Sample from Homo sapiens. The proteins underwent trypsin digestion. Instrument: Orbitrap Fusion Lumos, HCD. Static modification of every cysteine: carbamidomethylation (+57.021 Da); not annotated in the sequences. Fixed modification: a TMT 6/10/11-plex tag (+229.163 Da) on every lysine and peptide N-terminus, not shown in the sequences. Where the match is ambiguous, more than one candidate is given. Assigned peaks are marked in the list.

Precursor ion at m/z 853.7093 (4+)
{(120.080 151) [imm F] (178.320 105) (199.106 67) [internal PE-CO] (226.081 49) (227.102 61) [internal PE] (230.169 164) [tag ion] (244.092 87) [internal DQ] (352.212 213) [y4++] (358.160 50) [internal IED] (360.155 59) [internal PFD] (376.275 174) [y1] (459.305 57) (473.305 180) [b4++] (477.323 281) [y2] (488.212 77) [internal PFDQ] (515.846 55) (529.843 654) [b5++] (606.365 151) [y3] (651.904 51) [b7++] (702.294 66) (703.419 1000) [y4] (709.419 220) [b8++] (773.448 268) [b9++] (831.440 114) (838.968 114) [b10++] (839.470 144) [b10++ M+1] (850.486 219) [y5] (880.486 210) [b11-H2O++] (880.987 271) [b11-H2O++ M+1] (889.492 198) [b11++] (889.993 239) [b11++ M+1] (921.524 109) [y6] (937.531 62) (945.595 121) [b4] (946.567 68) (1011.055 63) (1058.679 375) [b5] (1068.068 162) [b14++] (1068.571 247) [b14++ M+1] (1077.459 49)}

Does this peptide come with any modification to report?
No modifications to list.

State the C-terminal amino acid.
Lysine, written K.

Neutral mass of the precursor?
In daltons, 3410.808, from (m/z − 1.00728) × 4.

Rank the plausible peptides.
MKNLIPFDQMTIEDLNEAFPETK - 0.99

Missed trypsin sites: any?
Yes, 1; the enzyme did not cut after K2.

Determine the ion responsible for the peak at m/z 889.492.
mz=889.492; ion=b11++; description=the first 11 residues (MKNLIPFDQMT), charge 2+

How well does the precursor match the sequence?
With a calculated m/z of 853.7091, the error comes to +0.2 ppm.

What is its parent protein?
ATP synthase peripheral stalk subunit d, mitochondrial (ATP5PD, O75947), residues 122 to 144.